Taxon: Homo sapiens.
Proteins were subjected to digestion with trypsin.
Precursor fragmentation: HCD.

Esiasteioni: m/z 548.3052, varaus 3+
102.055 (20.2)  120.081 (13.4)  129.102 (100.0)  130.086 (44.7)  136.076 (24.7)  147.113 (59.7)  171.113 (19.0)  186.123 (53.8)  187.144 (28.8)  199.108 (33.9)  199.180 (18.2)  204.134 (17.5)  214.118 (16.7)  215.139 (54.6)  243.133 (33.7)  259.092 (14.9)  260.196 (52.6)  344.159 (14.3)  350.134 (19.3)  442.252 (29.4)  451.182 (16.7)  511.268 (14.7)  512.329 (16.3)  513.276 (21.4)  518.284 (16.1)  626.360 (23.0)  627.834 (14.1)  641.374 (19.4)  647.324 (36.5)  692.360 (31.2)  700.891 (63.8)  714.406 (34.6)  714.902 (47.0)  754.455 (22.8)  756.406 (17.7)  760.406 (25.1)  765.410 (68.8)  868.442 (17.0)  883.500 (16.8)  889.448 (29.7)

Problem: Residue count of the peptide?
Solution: The peptide has 13 residues.

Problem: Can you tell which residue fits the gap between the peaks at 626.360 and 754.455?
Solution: Gap: 128.095 | Match: lysine (K) | Residue mass: 128.095

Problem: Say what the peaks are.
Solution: immonium E (102.055) | y1-H2O (129.102) | y1-NH3 (130.086) | y1 (147.113) | a2 (215.139) | b2 (243.133) | internal EE (259.092) | y2 (260.196) | b7(2+) (442.252) | internal NRIK (512.329) | b4 (513.276) | y4 (518.284) | b5 (626.360) | b10(2+) (627.834) | y5 (647.324) | b11(2+) (692.360) | y11(2+) (700.891) | b6 (754.455) | y12-H2O(2+) (756.406) | y6 (760.406) | y12(2+) (765.410) | b7 (883.500) | y7 (889.448)

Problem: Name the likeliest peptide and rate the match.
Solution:
1. LENRIKELEEELK	99%

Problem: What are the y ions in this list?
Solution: y1, y2, y4, y5, y6, y7, y11 and y12.

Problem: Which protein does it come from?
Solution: C-Jun-amino-terminal kinase-interacting protein 3 (MAPK8IP3, Q9UPT6), residues 472 to 484.

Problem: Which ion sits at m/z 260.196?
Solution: m/z 260.196 represents y2, namely the last 2 residues (LK), charge 1+.

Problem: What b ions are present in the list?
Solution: b2, b4, b5, b6, b7, b10 and b11.